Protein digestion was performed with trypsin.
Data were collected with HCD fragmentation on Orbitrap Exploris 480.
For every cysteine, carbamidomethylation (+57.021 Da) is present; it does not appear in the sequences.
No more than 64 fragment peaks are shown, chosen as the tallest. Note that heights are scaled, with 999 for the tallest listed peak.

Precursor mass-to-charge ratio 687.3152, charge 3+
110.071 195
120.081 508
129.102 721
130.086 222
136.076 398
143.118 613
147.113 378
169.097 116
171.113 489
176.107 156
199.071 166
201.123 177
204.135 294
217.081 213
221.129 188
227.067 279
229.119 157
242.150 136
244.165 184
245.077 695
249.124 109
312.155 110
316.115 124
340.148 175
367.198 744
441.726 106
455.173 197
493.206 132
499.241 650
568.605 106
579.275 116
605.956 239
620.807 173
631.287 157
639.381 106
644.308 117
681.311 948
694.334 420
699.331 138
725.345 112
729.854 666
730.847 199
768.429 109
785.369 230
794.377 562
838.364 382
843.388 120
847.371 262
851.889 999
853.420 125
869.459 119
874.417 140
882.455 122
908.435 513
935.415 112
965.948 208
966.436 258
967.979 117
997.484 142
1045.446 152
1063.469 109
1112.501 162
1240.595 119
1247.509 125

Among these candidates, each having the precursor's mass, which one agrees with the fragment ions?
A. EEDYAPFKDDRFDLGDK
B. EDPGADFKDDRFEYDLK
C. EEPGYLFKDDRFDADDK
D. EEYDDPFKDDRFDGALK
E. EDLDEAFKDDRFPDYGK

E: EDLDEAFKDDRFPDYGK. Number of matched b and y ions: 3 for A, 4 for B, 2 for C, 2 for D and 19 for E.

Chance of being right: 0.99
Ion assignments: y(1) (147.113), y(2) (204.135), y(3) (367.198), y(5) (579.275), y(7) (882.455), y(7)++ (441.726), y(8) (997.484), y(8)++ (499.241), y(9) (1112.501), y(10) (1240.595), y(10)++ (620.807), y(11)++ (694.334), y(12)++ (729.854), y(13)++ (794.377), y(14)++ (851.889), y(15)++ (908.435), y(15)+++ (605.956), y(16)++ (965.948), b(2) (245.077), b(14)++ (847.371), y(1)-H2O (129.102), y(1)-NH3 (130.086), y(13)-H2O++ (785.369), b(2)-H2O (227.067), b(3)-H2O (340.148), b(4)-H2O (455.173), b(9)-H2O (1045.446), b(14)-H2O++ (838.364), a(2) (217.081), precursor-H2O+++ (681.311), DL-CO internal (201.123), DL internal (229.119), DEA internal (316.115), imm F (120.081), imm Y (136.076)